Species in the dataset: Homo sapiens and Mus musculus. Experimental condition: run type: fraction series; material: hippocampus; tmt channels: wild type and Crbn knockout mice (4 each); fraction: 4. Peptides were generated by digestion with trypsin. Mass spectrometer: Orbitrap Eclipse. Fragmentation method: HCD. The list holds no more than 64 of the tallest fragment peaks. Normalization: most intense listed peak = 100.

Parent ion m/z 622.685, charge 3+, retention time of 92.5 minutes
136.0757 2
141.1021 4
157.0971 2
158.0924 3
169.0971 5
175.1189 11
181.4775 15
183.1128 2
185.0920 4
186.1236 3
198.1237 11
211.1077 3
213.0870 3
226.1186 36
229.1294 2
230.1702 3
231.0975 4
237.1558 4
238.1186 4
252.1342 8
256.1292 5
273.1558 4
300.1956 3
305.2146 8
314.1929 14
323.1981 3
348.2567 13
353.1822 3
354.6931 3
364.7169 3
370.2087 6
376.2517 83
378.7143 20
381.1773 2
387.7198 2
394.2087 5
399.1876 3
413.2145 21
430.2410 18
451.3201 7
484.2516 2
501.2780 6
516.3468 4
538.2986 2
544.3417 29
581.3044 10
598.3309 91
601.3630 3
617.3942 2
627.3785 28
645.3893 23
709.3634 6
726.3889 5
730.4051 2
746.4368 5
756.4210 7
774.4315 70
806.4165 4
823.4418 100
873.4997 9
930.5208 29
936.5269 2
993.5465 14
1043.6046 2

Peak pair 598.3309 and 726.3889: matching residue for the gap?
gap=128.0580; residue=glutamine (Q); residue mass=128.0586

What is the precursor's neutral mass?
The m/z less the proton mass (1.00728), all multiplied by 3, is 1865.033 Da.

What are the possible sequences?
(+304.21)-APATEVGLPQPAPSAR - very high, 99%

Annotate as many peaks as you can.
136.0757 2 unassigned
141.1021 4 int PA-CO
157.0971 2 int VG
158.0924 3 y1-NH3+
169.0971 5 int PA
175.1189 11 y1+
181.4775 15 unassigned
183.1128 2 unassigned
185.0920 4 int PS
186.1236 3 unassigned
198.1237 11 int PQ-CO
211.1077 3 unassigned
213.0870 3 int TE-H2O
226.1186 36 int PQ
229.1294 2 y2-NH3+
230.1702 3 unassigned
231.0975 4 int TE
237.1558 4 unassigned
238.1186 4 int APS-H2O
252.1342 8 unassigned
256.1292 5 int APS
273.1558 4 unassigned
300.1956 3 unassigned
305.2146 8 cleaved tag
314.1929 14 unassigned
323.1981 3 unassigned
348.2567 13 a1+
353.1822 3 int PAPS
354.6931 3 y7-H2O++
364.7169 3 unassigned
370.2087 6 unassigned
376.2517 83 b1+
378.7143 20 unassigned
381.1773 2 unassigned
387.7198 2 unassigned
394.2087 5 int PQPA
399.1876 3 int PATE
413.2145 21 y4-NH3+
430.2410 18 y4+
451.3201 7 unassigned
484.2516 2 y5-NH3+
501.2780 6 y5+
516.3468 4 a3+
538.2986 2 y11-NH3++
544.3417 29 b3+
581.3044 10 y6-NH3+
598.3309 91 y6+
601.3630 3 unassigned
617.3942 2 a4+
627.3785 28 b4-H2O+
645.3893 23 b4+
709.3634 6 y7-NH3+
726.3889 5 y7+
730.4051 2 unassigned
746.4368 5 a5+
756.4210 7 b5-H2O+
774.4315 70 b5+
806.4165 4 y8-NH3+
823.4418 100 y8+
873.4997 9 b6+
930.5208 29 b7+
936.5269 2 y9+
993.5465 14 y10+
1043.6046 2 b8+

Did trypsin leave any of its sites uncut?
Missed sites: 0.

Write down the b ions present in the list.
b1, b3, b4, b5, b6, b7 and b8.

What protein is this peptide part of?
Proline rich 36 (Prr36, E9PV26, Mus musculus), residues 218 to 233.

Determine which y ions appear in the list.
y1, y4, y5, y6, y7, y8, y9 and y10.